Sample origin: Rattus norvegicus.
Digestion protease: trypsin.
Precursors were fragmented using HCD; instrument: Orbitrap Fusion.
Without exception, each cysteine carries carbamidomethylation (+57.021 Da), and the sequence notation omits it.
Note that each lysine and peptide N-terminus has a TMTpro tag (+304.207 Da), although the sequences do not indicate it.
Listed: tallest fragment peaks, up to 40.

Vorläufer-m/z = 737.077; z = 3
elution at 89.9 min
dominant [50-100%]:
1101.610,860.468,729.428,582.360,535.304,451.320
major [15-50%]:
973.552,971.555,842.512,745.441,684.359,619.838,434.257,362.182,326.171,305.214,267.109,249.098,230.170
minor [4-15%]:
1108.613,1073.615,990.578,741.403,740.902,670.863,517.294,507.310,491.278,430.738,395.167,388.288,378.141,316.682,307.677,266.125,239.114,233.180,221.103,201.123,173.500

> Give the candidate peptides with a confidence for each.
ETPLDLQHELFMK 99%

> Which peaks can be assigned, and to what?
{"451.320": "y_1", "582.360": "y_2", "729.428": "y_3", "842.512": "y_4", "971.555": "y_5", "1108.613": "y_6", "434.257": "b_1", "535.304": "b_2", "745.441": "b_4", "860.468": "b_5", "973.552": "b_6", "1101.610": "b_7", "619.838": "b_8²⁺", "684.359": "b_9²⁺", "740.902": "b_10²⁺", "517.294": "b_2-H2O", "507.310": "a_2", "1073.615": "a_7", "239.114": "int(HE-CO)", "249.098": "int(HE-H2O)", "266.125": "int(QH)", "267.109": "int(HE)", "326.171": "int(PLD)", "395.167": "int(QHE)", "305.214": "tag ion", "741.403": "b_10²⁺ isotope"}

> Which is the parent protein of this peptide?
Chitobiosyldiphosphodolichol beta-mannosyltransferase (Alg1, D4A5S6), residues 224 to 236.

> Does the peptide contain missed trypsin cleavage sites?
Zero.

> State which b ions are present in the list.
b1, b2, b4, b5, b6, b7, b8, b9 and b10.

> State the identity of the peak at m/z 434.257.
The signal at m/z 434.257 corresponds to b_1, namely the first residue (E), charge 1+.